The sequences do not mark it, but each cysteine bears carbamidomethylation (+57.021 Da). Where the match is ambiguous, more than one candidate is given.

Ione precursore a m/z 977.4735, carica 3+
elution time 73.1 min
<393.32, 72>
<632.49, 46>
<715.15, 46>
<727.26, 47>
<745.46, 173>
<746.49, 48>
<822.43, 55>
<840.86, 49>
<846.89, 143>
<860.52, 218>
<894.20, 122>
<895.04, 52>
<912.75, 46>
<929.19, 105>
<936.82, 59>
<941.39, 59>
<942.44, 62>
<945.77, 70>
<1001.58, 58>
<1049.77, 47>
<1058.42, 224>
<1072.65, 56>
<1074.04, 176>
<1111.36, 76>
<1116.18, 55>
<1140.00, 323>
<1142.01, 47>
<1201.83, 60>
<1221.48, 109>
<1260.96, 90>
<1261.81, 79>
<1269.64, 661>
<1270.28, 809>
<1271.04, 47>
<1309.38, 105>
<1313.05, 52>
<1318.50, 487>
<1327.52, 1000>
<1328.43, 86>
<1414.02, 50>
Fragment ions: y6 (632.49), y7 (745.46), y8 (860.52), y10 (1072.65), y16++ (894.20), y19++ (1058.42), y20++ (1140.00), y21++ (1221.48), y22++ (1269.64), y22+++ (846.89), b3 (393.32), y22-H2O++ (1260.96), y7 M+1 (746.49)
Possible peptides:
1. [Formyl]-NYSPYYNTIDDLKDQIVDLTVGNNK | 25%
2. NYS[Formyl]PYYNTIDDLKDQIVDLTVGNNK | 15%
3. anything else | 60%
Positional isomers that this scan does not fully resolve.
Neutral mass: 2929.399 Da

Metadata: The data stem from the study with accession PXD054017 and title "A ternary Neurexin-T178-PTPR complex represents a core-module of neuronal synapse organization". Species in the dataset: Mus musculus and Rattus norvegicus. For digestion, trypsin was used. Fragment masses are of low resolution, good to about 0.5 m/z.